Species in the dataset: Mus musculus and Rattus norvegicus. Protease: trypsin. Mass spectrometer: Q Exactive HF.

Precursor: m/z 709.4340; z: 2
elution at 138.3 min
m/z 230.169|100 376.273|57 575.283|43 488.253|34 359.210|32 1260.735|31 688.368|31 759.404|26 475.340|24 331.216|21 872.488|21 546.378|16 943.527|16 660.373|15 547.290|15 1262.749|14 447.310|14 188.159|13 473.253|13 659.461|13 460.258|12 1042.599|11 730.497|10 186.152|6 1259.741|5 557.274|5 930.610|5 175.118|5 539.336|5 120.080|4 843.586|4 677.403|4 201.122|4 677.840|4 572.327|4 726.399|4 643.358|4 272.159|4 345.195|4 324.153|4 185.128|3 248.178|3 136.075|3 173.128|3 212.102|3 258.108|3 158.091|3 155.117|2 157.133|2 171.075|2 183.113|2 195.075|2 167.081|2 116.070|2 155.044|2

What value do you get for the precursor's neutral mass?
Subtract 1.00728 from the m/z and multiply the result by 2: 1416.853 Da.

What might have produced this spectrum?
[TMT6plex]-EESLALAVK[TMT6plex] (prob. 99%)

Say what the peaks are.
376.273 y1 | 475.340 y2 | 546.378 y3 | 659.461 y4 | 730.497 y5 | 843.586 y6 | 930.610 y7 | 359.210 b1 | 488.253 b2 | 575.283 b3 | 688.368 b4 | 759.404 b5 | 872.488 b6 | 943.527 b7 | 1042.599 b8 | 557.274 b3-H2O | 331.216 a1 | 460.258 a2 | 547.290 a3 | 660.373 a4 | 157.133 internal LA-CO | 173.128 internal SL-CO | 183.113 internal SL-H2O | 185.128 internal LA | 201.122 internal SL | 272.159 internal SLA | 230.169 cleaved tag

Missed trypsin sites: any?
Zero.

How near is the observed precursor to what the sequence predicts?
Theoretical m/z = 709.4370, thus error = -4.2 ppm.